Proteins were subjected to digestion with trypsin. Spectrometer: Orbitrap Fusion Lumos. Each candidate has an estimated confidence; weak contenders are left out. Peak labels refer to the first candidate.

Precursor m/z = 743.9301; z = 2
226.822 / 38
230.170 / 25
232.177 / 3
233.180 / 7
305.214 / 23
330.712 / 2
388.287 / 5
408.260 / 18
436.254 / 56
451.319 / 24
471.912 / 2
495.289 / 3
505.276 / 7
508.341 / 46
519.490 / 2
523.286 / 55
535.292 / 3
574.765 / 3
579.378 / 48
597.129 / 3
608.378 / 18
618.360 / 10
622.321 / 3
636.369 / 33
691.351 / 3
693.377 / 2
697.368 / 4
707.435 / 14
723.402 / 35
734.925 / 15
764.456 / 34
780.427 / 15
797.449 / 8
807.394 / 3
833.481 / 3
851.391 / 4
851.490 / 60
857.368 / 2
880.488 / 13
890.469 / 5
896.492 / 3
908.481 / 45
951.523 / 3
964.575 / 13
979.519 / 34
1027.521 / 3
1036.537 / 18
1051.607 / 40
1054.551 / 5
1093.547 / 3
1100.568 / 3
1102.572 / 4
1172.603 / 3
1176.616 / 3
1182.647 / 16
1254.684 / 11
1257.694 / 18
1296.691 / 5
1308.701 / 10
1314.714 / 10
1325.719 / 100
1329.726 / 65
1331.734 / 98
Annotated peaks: 451.319 (y1) | 508.341 (y2) | 579.378 (y3) | 707.435 (y4) | 764.456 (y5) | 851.490 (y6) | 964.575 (y7) | 1051.607 (y8) | 436.254 (b1) | 523.286 (b2) | 636.369 (b3) | 723.402 (b4) | 780.427 (b5) | 908.481 (b6) | 979.519 (b7) | 1036.537 (b8) | 833.481 (y6-H2O) | 505.276 (b2-H2O) | 618.360 (b3-H2O) | 890.469 (b6-H2O) | 408.260 (a1) | 495.289 (a2) | 608.378 (a3) | 880.488 (a6) | 951.523 (a7) | 734.925 (precursor-H2O²⁺) | 305.214 (whole tag)
Peptide matches:
1. [TMTpro]-MSISGQAGK[TMTpro]	0.99
PTMs: a TMTpro tag on the N-terminus and a TMTpro tag on K9; Molecular formula: C51[13C]14H113N13[15N]4O19S; Theoretical neutral mass: 1485.8470 Da; Matched intensity: 59%; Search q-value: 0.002; Termini: one end was not made by the enzyme; Residues whose order the peaks leave open: none